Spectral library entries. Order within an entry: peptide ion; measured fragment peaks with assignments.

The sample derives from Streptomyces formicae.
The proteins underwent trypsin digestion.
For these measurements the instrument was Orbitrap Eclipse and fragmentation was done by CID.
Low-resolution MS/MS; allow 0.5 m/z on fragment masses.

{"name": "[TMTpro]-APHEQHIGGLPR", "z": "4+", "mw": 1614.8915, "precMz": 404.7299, "ms2": [[572.27,7.26,"y(10)++"],[519.42,4.93],[503.36,28.10],[502.79,100.00,"b(6)++"],[502.26,7.38],[500.29,13.59,"y(5) isotope"],[499.31,75.93,"y(5)"],[494.22,5.27],[489.24,8.20],[488.71,23.77],[488.07,4.81],[483.87,8.78],[473.35,5.05,"b(2)"],[442.27,14.55,"y(4)"],[434.29,8.93,"b(5)++"],[422.77,6.42],[398.69,7.88],[395.78,28.12],[392.60,11.33],[392.14,8.95],[388.18,5.59],[386.90,17.60],[378.57,55.52],[376.29,7.48,"b(1)"],[373.98,5.65],[373.53,7.17],[373.11,8.72],[370.22,10.64,"b(4)++"],[369.42,5.78],[363.98,7.18],[361.09,5.11],[356.26,5.04],[335.90,5.68],[335.48,12.94],[326.14,10.38],[307.22,7.15],[306.67,13.20,"y(6)++"],[305.71,5.51],[272.16,6.64,"y(2)"],[246.09,4.52]]}
Estimated confidence: almost certain

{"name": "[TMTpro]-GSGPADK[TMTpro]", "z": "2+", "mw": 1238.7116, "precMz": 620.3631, "ms2": [[1085.63,16.80],[1084.62,100.00],[1083.62,75.44],[1082.55,7.97],[1081.55,16.66],[1080.55,7.92],[1066.64,6.51],[1010.57,19.13],[935.51,6.39],[919.58,6.36],[878.54,7.59,"y(6)"],[791.46,10.73,"y(5)"],[789.45,52.05,"b(6)"],[734.41,8.97,"y(4)"],[674.40,5.49,"b(5)"],[638.60,11.98],[611.40,44.97,"precursor-H2O++"],[602.53,56.30],[598.38,6.34],[593.77,14.71],[589.35,6.73],[585.65,20.50],[585.15,26.27],[583.38,10.55],[582.37,31.93],[581.42,7.73],[568.22,8.27],[567.78,8.41],[567.40,9.51],[566.44,8.29,"y(2)"],[506.26,8.75,"b(3)"],[451.29,48.83,"y(1)"],[449.21,5.52,"b(2)"],[362.22,7.36,"b(1)"],[338.25,26.51],[336.23,12.16],[322.13,7.89],[321.15,44.29],[320.19,5.59],[230.13,6.14]]}
Estimated confidence: almost certain

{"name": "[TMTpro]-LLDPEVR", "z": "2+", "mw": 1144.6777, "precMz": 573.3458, "ms2": [[991.58,1.71],[990.59,1.46],[989.55,1.11],[988.56,1.54],[985.60,2.21],[971.61,2.04,"b(6)"],[872.52,15.88,"b(5)"],[774.48,1.07],[728.37,1.06],[675.45,1.16],[647.22,6.12],[646.44,100.00,"b(3)"],[645.53,1.59],[634.34,1.27],[564.58,1.87],[564.12,1.70],[556.29,2.81],[555.37,5.70],[552.67,1.06],[552.23,1.20],[549.47,1.51],[547.29,2.57],[546.86,1.25],[545.30,2.24],[538.23,5.60],[531.45,1.85],[528.78,1.71],[512.74,1.26],[507.82,1.22],[507.24,1.98],[501.36,3.65,"y(4) isotope"],[500.35,98.49,"y(4)"],[499.88,1.93],[460.18,8.75],[451.39,2.40],[442.23,5.28],[418.29,2.06,"b(1)"],[274.19,13.89,"y(2)"]]}
Estimated confidence: highly likely

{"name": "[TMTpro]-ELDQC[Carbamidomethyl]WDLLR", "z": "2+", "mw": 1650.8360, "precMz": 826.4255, "ms2": [[1497.75,38.84],[1496.74,70.85],[1495.76,50.63],[1494.69,69.48],[1493.72,18.51],[1492.68,21.67],[1491.73,49.24],[1477.80,23.30,"b(9)"],[1422.62,19.30],[1364.66,16.38,"b(8)"],[1252.57,15.92,"b(7) isotope"],[1251.57,88.43,"b(7)"],[1218.58,34.59,"y(9)"],[1161.24,9.86],[1105.51,15.62,"y(8)"],[990.52,85.89,"y(7)"],[973.47,21.66,"y(7)-NH3"],[950.49,9.62,"b(5)"],[922.56,15.54],[922.00,37.89],[921.50,37.26],[863.46,14.34],[862.93,18.79],[817.47,17.98,"precursor-H2O++"],[808.55,20.54],[791.33,13.98],[790.42,16.47,"b(4)"],[780.99,19.90],[705.35,19.51],[704.37,10.00],[679.49,27.17],[662.40,100.00,"b(3)"],[636.42,16.19],[635.59,24.46],[635.26,29.69],[566.33,34.01],[565.45,33.94],[547.34,14.21,"b(2)"],[434.27,20.15,"b(1)"],[401.32,36.82,"y(3)"]]}
Estimated confidence: almost certain